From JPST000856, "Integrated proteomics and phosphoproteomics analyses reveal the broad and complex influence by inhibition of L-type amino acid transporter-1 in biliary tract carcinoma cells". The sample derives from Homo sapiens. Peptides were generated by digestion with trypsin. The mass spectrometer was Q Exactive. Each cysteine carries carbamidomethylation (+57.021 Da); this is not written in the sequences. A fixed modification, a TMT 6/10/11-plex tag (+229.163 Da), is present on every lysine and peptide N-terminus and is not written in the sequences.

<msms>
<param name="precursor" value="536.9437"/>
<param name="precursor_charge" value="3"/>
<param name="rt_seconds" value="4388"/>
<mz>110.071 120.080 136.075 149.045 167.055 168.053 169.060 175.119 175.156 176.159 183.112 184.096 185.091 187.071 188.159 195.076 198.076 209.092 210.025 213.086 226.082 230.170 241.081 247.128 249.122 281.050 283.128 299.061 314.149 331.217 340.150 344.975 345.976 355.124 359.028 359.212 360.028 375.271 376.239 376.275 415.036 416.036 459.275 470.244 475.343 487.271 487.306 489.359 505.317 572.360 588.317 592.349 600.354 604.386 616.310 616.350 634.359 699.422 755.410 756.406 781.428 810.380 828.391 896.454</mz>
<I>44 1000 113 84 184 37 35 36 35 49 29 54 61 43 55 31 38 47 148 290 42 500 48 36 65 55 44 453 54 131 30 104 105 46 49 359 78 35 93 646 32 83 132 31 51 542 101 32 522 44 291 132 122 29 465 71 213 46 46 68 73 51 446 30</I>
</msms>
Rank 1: EQEPDFEEK, secure
Modified residues: only the fixed ones | Explained intensity: 66% | Cleavages seen: 8 of 8 | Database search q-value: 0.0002 | Protein match: Zinc finger CCCH domain-containing protein 18 (ZC3H18, Q86VM9) | Residues: 320-328 | Precursor neutral mass: 1607.809 Da
Peak annotations:
* 120.080 = imm(F)
* 185.091 = PD-28 internal
* 213.086 = PD internal
* 230.170 = tag ion
* 331.217 = a1
* 359.212 = b1
* 376.275 = y1
* 459.275 = a2
* 470.244 = b2-17
* 487.271 = b2
* 487.306 = y2-18
* 505.317 = y2
* 588.317 = a3
* 616.310 = b3
* 616.350 = y3-18
* 634.359 = y3
* 781.428 = y4
* 810.380 = b5-18
* 828.391 = b5
* 896.454 = y5